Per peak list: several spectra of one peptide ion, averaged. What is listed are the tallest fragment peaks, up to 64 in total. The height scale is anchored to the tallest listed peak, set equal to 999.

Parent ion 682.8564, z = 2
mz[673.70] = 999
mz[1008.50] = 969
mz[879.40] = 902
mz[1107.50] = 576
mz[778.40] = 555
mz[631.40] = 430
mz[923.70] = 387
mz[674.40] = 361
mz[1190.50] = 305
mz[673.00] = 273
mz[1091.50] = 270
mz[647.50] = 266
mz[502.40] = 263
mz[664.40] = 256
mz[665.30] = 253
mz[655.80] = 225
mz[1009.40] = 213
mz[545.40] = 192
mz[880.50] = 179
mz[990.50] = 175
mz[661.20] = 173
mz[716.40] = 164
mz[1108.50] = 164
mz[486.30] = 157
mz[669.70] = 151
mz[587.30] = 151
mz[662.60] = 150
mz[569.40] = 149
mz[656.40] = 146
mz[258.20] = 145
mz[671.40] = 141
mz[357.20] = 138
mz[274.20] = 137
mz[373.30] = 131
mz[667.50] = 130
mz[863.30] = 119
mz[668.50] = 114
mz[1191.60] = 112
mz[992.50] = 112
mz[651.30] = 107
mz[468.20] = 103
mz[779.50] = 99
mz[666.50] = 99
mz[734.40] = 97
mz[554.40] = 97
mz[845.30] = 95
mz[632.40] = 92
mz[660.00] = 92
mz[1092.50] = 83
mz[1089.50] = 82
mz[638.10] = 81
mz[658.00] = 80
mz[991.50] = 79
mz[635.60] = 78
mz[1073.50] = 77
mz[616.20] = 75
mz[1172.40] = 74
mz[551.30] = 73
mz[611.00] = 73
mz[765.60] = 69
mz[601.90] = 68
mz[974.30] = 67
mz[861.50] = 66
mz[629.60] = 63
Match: SGIVETFEEVVR
P(correct): 0.99
Other candidates: -
PTMs: none
Chemical formula: C60H97N15O21
Calculated monoisotopic mass: 1363.6983 Da
Backbone bonds with an ion: 10 of 11
Organism: Schizosaccharomyces pombe
Order taken from the database: S1-G2
Fragment annotation: 258.20 b3 | 274.20 y2 | 357.20 b4 | 373.30 y3 | 468.20 b5-H2O | 486.30 b5 | 502.40 y4 | 554.40 y9++ | 569.40 b6-H2O | 587.30 b6 | 601.90 y10-H2O++ | 611.00 y10++ | 631.40 y5 | 632.40 y5 M+1 | 673.70 p-H2O++ | 716.40 b7-H2O | 734.40 b7 | 778.40 y6 | 779.50 y6 M+1 | 845.30 b8-H2O | 861.50 y7-H2O | 863.30 b8 | 879.40 y7 | 880.50 y7 M+1 | 974.30 b9-H2O | 990.50 y8-H2O | 992.50 b9 | 1008.50 y8 | 1009.40 y8 M+1 | 1073.50 b10-H2O | 1089.50 y9-H2O | 1091.50 b10 | 1092.50 b10 M+1 | 1107.50 y9 | 1108.50 y9 M+1 | 1172.40 b11-H2O | 1190.50 b11 | 1191.60 b11 M+1

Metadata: organism=Schizosaccharomyces pombe. Precursors were fragmented using CID. The fragment scans are low resolution (about ±0.5 m/z).